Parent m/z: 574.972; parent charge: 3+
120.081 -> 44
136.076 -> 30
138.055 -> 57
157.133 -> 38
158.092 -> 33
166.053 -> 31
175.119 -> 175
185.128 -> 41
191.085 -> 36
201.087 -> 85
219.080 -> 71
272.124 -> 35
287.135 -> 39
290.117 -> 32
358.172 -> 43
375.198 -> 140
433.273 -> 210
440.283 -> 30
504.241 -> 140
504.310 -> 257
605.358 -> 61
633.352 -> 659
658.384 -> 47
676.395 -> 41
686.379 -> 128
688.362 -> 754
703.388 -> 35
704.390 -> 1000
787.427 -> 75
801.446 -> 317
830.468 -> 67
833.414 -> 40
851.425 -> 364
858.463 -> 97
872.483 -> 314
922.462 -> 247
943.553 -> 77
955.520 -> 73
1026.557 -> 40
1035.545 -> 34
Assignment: [TMTpro]-QAEAM[Oxidation]ALLAEAER - 99%
Formula: C66[13C]7H124N18[15N]2O25S
Matched intensity: 93%
Taxon: Rattus norvegicus
Measured neutral mass: 1721.894 Da
Order taken from the database: L8-A9, A11-E12
Peak identities: b4+ 704.390 | y6+ 688.362 | b3+ 633.352 | b5+ 851.425 | y7+ 801.446 | y8+ 872.483 | b2+ 504.310 | b6+ 922.462 | b1+ 433.273 | y1+ 175.119 | y3+ 375.198 | y4+ 504.241 | b4-H2O+ 686.379 | b6-CH4SO+ 858.463 | internal-AE 201.087 | b5-CH4SO+ 787.427 | y9-CH4SO+ 955.520 | internal-AM[Oxidation] 219.080 | a3+ 605.358 | y3-NH3+ 358.172 | internal-AL 185.128 | a4+ 676.395 | y10-CH4SO+ 1026.557 | b5-H2O+ 833.414 | y2-NH3+ 287.135 | internal-AL-CO 157.133 | internal-AM[Oxidation]-CO 191.085 | internal-AEA 272.124 | b7+ 1035.545 | y1-NH3+ 158.092 | internal-AM[Oxidation]A 290.117

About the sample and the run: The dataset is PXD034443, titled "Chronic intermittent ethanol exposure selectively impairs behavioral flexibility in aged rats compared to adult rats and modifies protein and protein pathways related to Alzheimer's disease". Biological source: Rattus norvegicus. Conditions of this sample: material: hippocampus; time: young adult (8 weeks old at start); tmt mix: ethanol gavage and water gavage rats; fraction: 13. Proteolytic enzyme: trypsin. The instrument was Q Exactive HF.